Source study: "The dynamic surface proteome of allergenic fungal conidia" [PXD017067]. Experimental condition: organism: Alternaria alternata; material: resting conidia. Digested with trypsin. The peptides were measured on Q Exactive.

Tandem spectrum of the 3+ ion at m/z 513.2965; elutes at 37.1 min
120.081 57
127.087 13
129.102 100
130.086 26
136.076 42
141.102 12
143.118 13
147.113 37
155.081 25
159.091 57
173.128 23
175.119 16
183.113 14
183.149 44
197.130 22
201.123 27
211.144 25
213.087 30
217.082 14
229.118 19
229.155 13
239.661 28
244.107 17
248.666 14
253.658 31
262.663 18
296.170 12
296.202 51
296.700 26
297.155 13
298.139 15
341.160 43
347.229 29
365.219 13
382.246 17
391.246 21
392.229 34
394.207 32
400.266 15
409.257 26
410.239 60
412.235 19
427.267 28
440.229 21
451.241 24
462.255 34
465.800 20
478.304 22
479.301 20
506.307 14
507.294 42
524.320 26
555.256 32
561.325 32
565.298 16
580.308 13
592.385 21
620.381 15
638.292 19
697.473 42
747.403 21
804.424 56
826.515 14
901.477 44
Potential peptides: {"QGKLPIPGWVDTVK": 0.99}
Mods: none
Elemental formula: C72H116N18O19
Error: +0.8 ppm
Observed mass: 1536.868 Da
Order not fixed by the main ion series: Q1-L4, T12-V13
Peaks accounted for: 129.102 [y1-H2O+]; 130.086 [y1-NH3+]; 147.113 [y1+]; 159.091 [Imm-W]; 229.155 [y2-NH3+]; 253.658 [b5-H2O++]; 262.663 [b5++]; 296.170 [b3-H2O+]; 297.155 [b3-NH3+]; 341.160 [PGW internal]; 347.229 [y3+]; 365.219 [PIPG internal]; 409.257 [b4-H2O+]; 410.239 [b4-NH3+]; 427.267 [b4+]; 440.229 [PGWV internal]; 451.241 [y8++]; 462.255 [y4+]; 506.307 [b5-H2O+]; 507.294 [precursor-H2O+++]; 524.320 [b5+]; 555.256 [PGWVD internal]; 561.325 [y5+]; 620.381 [b6-NH3+]; 747.403 [y6+]; 804.424 [y7+]; 901.477 [y8+]